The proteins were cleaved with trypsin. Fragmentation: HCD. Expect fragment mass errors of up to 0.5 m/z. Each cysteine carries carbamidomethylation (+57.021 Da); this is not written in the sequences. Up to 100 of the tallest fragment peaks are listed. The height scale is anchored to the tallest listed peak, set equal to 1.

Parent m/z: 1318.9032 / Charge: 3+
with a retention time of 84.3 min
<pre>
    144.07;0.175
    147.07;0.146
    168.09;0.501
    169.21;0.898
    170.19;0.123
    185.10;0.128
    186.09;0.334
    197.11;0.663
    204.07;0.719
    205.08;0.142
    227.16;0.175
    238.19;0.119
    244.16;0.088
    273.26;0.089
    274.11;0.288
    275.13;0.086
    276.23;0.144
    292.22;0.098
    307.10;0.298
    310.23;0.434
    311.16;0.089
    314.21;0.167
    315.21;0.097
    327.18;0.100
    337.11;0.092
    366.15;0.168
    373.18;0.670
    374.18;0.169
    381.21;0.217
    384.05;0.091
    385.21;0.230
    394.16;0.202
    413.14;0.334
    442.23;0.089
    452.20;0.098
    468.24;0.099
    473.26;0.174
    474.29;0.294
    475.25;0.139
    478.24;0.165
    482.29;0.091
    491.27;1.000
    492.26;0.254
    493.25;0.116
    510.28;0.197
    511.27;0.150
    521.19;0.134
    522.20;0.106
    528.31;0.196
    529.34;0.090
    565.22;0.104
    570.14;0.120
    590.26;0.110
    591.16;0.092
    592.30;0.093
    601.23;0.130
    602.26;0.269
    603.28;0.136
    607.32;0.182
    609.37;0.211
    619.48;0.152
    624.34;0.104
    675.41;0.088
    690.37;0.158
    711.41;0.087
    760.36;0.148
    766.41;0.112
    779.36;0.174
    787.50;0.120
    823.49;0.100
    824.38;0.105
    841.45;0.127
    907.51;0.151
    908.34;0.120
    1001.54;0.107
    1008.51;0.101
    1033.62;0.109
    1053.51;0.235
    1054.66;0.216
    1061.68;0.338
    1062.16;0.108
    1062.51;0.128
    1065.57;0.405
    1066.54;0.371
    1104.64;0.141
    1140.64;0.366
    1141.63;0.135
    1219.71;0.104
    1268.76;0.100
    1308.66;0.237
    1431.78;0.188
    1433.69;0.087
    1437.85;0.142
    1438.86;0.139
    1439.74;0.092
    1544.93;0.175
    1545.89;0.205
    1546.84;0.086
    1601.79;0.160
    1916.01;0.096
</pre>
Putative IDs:
#1 ADPSAQTGICM(ox)AVEGDNCVFDGVIYQSGETFQPSCK | 90%
Calculated mass: 3953.6852 Da
Intensity explained: 36%
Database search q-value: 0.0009
Stretches of unproven order: A1-S4, T7-I9, M11-A12, V13-I24, G28-T30
Annotation:
| m/z | ion |
|---|---|
| 147.07 | y1 |
| 169.21 | b2-H2O |
| 186.09 | b4 2+ |
| 307.10 | y2 |
| 310.23 | y5 2+ |
| 394.16 | y3 |
| 442.23 | b5 |
| 473.26 | y4-H2O |
| 474.29 | y4-NH3 |
| 491.27 | y4 |
| 492.26 | y4 isotope |
| 570.14 | b6 |
| 602.26 | y5-NH3 |
| 603.28 | y5-NH3 isotope |
| 619.48 | y5 |
| 711.41 | b8-NH3 |
| 766.41 | y6 |
| 823.49 | b9-H2O |
| 824.38 | b9-NH3 |
| 841.45 | b9 |
| 1001.54 | b10 |
| 1053.51 | y9 |
| 1061.68 | b20-H2O 2+ |
| 1140.64 | y10 |
| 1141.63 | y10 isotope |
| 1219.71 | b12 |
| 1268.76 | y11 |
| 1431.78 | y12 |
| 1544.93 | b29 2+ or y13 |